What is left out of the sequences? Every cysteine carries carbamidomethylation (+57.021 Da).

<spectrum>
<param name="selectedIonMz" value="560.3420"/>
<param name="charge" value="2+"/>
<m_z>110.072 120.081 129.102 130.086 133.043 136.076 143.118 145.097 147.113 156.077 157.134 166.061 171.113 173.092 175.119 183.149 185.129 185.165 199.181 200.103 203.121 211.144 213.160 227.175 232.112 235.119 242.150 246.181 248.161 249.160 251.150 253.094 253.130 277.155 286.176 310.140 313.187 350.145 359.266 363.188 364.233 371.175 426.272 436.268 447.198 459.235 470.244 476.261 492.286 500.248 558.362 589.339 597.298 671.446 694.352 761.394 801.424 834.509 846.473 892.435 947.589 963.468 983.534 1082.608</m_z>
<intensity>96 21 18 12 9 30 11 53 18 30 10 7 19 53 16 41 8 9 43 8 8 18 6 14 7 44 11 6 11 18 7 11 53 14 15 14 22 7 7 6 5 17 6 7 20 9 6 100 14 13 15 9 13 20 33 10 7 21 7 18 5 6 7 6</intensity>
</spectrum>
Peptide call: TALYLAQLVK
Certainty: firm
Mass error: -0.4 ppm | Neutral mass: 1118.669 Da | Specificity: one end was not made by the enzyme
Assignments: y1-H2O 129.102; y1-NH3 130.086; imm Y 136.076; a2 145.097; y1 147.113; b2 173.092; y2 246.181; b3 286.176; internal LAQ 313.187; y3 359.266; internal LAQL 426.272; y5 558.362; y6 671.446; y7 834.509; y8 947.589

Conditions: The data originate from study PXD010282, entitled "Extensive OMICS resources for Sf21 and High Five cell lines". Species in the dataset: Spodoptera frugiperda and Trichoplusia ni. Conditions of this sample: strain: Sf21; material: cells; extract: tryptic peptides, high pH reversed-phase prefractionated; method: MaxQuant Andromeda peak list, HCD FTMS. Digestion enzyme: trypsin. Multiply charged fragments may be listed at their singly charged m/z, since the data were charge-deconvoluted.